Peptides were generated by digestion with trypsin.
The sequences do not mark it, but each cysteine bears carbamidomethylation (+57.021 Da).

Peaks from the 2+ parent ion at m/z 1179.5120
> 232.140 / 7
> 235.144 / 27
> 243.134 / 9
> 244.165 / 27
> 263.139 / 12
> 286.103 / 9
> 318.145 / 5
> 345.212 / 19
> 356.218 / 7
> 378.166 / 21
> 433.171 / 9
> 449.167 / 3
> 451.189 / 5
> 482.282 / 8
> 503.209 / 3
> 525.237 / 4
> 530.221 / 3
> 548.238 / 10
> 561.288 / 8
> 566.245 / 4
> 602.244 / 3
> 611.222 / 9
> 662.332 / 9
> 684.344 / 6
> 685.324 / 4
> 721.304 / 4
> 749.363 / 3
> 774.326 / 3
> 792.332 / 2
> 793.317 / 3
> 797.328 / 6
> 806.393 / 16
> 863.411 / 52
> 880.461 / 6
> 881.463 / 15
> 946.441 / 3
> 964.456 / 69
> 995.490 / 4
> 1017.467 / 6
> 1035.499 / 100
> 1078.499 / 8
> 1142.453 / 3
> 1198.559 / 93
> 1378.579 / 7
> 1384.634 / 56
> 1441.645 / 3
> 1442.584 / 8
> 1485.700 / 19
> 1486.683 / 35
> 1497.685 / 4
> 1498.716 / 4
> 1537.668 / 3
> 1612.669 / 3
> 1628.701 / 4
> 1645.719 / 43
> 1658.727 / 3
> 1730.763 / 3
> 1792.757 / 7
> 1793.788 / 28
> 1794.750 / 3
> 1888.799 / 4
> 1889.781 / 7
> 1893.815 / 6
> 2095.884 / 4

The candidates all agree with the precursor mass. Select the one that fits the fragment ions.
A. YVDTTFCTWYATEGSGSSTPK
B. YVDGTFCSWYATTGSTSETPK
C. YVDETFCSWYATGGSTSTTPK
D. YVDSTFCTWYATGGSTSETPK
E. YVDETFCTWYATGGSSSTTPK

Option D. Matching the b and y ions to the spectrum gives 5 for A, 9 for B, 5 for C, 19 for D and 5 for E.

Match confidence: 0.99
Fragment ions: 235.144: a2; 244.165: y2; 263.139: b2; 345.212: y3; 378.166: b3; 548.238: b5-H2O; 561.288: y5; 566.245: b5; 662.332: y6; 749.363: y7; 806.393: y8; 863.411: y9; 946.441: y10-H2O; 964.456: y10; 1035.499: y11; 1142.453: b9-H2O; 1198.559: y12; 1384.634: y13; 1485.700: y14; 1628.701: y15-NH3; 1645.719: y15; 1792.757: y16; 1893.815: y17; 2095.884: y19
Likely also present: IELLCACGGNCLNPVSDHIGR, charge 2, m/z 1178.05; its peaks: 232.140: y2; 243.134: b2; 356.218: b3; 482.282: y4; 684.344: y6; 880.461: y8